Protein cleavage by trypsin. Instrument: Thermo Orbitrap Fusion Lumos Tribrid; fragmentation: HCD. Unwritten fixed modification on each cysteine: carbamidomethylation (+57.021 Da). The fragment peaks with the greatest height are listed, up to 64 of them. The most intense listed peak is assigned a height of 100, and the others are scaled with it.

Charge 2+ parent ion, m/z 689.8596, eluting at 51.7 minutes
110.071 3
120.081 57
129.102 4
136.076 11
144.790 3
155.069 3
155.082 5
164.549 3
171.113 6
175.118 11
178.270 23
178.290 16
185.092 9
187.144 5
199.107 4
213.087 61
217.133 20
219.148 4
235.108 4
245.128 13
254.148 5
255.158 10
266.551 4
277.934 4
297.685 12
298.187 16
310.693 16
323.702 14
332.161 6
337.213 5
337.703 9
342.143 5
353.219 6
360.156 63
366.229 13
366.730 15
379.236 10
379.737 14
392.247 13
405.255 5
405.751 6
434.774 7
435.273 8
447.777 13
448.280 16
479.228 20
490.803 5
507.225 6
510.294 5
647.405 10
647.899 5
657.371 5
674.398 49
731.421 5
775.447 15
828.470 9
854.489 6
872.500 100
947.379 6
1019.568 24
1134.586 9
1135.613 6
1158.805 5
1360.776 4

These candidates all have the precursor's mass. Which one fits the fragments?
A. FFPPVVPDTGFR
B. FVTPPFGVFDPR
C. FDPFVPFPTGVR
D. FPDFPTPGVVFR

It's D: FPDFPTPGVVFR. Matched ions (b and y): 1 for A, 1 for B, 6 for C and 10 for D.

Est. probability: 99%
Ions assigned:
175.118,y1 +R
674.398,y6
337.703,y6++
775.447,y7 +T
872.500,y8 +P
1019.568,y9 +F
1134.586,y10 +D
245.128,b2 +FP
360.156,b3 +D
507.225,b4 +F
657.371,y6-NH3
854.489,y8-H2O
342.143,b3-H2O
217.133,a2
332.161,a3
479.228,a4
155.082,internal-PG
171.113,internal-PT-CO
185.092,internal-PD-CO
199.107,internal-PT
213.087,internal-PD
254.148,internal-PGV
353.219,internal-PGVV
120.081,Imm-F